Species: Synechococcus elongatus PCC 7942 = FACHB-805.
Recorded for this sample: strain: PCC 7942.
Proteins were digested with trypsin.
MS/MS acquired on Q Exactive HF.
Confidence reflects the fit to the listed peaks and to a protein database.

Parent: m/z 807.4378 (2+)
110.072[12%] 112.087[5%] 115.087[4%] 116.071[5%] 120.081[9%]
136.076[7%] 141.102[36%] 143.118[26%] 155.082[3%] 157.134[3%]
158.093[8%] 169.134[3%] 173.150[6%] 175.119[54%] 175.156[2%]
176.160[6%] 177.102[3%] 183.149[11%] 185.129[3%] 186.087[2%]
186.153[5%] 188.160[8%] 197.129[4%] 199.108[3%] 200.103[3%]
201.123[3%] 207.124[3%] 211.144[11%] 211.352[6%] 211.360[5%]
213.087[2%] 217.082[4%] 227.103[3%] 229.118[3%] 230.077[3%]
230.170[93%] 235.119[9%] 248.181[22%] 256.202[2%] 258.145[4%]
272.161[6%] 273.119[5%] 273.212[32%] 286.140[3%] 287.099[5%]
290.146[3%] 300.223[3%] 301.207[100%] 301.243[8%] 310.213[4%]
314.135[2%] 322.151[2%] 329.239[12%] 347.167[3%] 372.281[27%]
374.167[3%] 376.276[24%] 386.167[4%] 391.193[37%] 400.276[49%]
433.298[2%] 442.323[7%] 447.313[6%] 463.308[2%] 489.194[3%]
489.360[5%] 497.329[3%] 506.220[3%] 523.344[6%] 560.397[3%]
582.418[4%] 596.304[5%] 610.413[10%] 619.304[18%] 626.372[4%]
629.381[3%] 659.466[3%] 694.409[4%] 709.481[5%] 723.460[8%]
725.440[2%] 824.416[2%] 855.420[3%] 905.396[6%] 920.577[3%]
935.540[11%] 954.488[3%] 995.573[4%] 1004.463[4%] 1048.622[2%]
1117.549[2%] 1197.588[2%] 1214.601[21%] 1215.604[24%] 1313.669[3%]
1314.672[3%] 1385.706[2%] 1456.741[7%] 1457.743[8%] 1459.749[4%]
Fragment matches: y1 +R = 175.119; y2 +D = 290.146; y3 +T = 391.193; y4 +D = 506.220; y5 +I = 619.304; y8 +GND = 905.396; y9 +V = 1004.463; y10 +L = 1117.549; y11 +P = 1214.601; y12 +V = 1313.669; b1 +[TMT6plex]-A = 301.207; b2 +V = 400.276; b3 +P = 497.329; b4 +L = 610.413; b5 +V = 709.481; b8 +GND = 995.573; y1-NH3 = 158.093; y2-NH3 = 273.119; y3-NH3 = 374.167; y4-NH3 = 489.194; a1 = 273.212; a2 = 372.281; a4 = 582.418; internal VP-CO = 169.134; internal PL-CO = 183.149; internal VP = 197.129; internal DI-CO = 201.123; internal PL = 211.144; internal DT = 217.082; internal DI = 229.118; internal ND = 230.077; internal GND = 287.099; internal VPL = 310.213; internal VGND = 386.167; internal PLVGND = 596.304; immonium R-NH3 = 112.087; intact tag = 230.170; y11 13C = 1215.604; y12 13C = 1314.672
Top hit: [TMT6plex]-AVPLVGNDIDTDR (very strong)
PTMs: a TMT 6/10/11-plex tag on the N-terminus
Precursor error: -0.8 ppm
Explained intensity: 61%
Backbone bonds with an ion: 10 of 12
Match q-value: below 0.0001
Observed mass: 1612.861 Da
Residues whose order the peaks leave open: G6-D8